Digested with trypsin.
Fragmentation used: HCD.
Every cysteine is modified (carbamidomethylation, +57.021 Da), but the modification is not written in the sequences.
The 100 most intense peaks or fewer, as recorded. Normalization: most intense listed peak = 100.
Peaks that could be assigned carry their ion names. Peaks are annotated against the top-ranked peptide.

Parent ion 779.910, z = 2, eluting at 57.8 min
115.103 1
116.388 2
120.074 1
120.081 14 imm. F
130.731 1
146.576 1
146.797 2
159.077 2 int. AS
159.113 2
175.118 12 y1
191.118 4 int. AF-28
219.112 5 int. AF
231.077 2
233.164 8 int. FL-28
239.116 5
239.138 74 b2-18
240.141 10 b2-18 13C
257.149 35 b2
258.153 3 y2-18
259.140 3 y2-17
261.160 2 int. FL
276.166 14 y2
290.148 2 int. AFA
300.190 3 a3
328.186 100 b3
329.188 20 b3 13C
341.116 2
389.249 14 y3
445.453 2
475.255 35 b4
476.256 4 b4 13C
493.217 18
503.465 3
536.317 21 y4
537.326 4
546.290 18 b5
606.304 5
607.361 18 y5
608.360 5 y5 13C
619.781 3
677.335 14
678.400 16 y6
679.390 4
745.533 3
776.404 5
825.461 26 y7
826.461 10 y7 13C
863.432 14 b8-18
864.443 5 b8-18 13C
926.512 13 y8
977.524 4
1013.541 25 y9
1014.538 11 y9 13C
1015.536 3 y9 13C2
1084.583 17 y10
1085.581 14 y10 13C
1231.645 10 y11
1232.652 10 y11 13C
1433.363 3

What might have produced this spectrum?
1. [+42.0106]-TIAFASTFAAFLTR (good, 90%)